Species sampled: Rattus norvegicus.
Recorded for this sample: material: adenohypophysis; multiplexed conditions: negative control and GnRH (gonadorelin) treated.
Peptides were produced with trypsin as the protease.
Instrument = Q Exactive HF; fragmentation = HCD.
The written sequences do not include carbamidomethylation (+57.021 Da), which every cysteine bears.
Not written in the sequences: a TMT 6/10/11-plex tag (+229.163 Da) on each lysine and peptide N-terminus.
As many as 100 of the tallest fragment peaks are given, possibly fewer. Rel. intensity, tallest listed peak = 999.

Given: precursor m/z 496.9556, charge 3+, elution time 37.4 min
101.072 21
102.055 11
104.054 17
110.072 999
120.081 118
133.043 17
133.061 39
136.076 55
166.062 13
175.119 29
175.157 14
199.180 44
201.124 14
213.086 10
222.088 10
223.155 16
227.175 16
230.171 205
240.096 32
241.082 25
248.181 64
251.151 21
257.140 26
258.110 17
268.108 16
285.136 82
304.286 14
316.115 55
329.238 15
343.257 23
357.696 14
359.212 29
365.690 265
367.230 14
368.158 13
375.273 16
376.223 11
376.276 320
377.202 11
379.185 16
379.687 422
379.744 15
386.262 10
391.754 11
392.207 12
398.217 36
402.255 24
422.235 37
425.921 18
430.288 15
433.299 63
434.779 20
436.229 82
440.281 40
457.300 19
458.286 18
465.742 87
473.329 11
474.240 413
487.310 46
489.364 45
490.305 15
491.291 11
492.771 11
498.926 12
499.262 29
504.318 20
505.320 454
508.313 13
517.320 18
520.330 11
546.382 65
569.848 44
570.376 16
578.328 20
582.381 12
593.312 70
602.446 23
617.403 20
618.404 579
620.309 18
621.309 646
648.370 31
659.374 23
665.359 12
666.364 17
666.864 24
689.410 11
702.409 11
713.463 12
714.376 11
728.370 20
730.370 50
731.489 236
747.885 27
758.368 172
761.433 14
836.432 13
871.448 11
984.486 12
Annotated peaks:
- Imm-E, 102.06
- Imm-H, 110.07
- Imm-F, 120.08
- int(LL-28), 199.18
- int(HL-28), 223.16
- int(LL), 227.18
- cleaved tag, 230.17
- int(HL), 251.15
- int(FH-28), 257.14
- int(FH), 285.14
- b1, 359.21
- y1, 376.28
- b4^2, 379.69
- int(FHL), 398.22
- y5^2, 434.78
- b5^2, 436.23
- b2, 474.24
- y2-18, 487.31
- b6^2, 492.77
- y2, 505.32
- y6^2, 508.31
- a3, 593.31
- y3, 618.40
- b3, 621.31
- a4, 730.37
- y4, 731.49
- b4, 758.37
- b5, 871.45
Candidates, best first:
  EDFHLLEK | 99%
Modified residues: only the fixed ones
Precursor mass error: +4.0 ppm
Measured neutral mass: 1487.845 Da